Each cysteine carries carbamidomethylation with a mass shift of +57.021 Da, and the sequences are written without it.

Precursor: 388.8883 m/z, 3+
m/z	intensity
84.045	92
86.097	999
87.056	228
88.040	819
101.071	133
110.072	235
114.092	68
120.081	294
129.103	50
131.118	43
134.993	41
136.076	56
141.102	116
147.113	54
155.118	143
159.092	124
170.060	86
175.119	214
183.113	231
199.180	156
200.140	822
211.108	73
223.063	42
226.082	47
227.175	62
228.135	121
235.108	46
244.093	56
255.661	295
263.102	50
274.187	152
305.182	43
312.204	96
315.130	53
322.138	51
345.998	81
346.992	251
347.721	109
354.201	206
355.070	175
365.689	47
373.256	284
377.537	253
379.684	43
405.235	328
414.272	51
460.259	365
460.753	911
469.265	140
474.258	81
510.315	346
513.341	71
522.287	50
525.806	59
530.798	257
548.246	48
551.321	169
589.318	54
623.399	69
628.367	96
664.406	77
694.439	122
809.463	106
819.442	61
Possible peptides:
1) NLQDALHVVR [99%]
Formula: C50H85N17O15; Calculated mass: 1163.6411 Da; Precursor mass error: +1.7 ppm; Intensity explained: 65%; Backbone bonds with an ion: 9 of 9; Protein's organism: Pristionchus pacificus; Neutral mass: 1163.643 Da; Order not shown by the fragments: none
Peak assignments:
m/z 84.045: immonium Q-NH3
m/z 86.097: immonium L/I
m/z 87.056: a1+
m/z 88.040: immonium D
m/z 101.071: immonium Q
m/z 110.072: immonium H
m/z 175.119: y1+
m/z 200.140: a2+
m/z 211.108: b2-NH3+
m/z 228.135: b2+
m/z 244.093: internal QD
m/z 255.661: y4++
m/z 274.187: y2+
m/z 312.204: y5++
m/z 315.130: internal QDA
m/z 347.721: y6++
m/z 373.256: y3+
m/z 405.235: y7++
m/z 460.259: y8-H2O++
m/z 460.753: y8-NH3++
m/z 469.265: y8++
m/z 510.315: y4+
m/z 525.806: y9++
m/z 623.399: y5+
m/z 694.439: y6+
m/z 809.463: y7+

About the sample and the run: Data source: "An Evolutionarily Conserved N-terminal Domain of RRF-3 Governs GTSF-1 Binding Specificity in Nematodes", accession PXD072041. The study covers Caenorhabditis briggsae and Pristionchus pacificus. Sample conditions: material: whole animals (gravid adults); genotype: wild type; treatment: IgG control (rabbit IgG); time: adult; extract: immunoprecipitation. Protease used: trypsin. Peptides were fragmented with HCD and the spectra were recorded on Q Exactive Plus.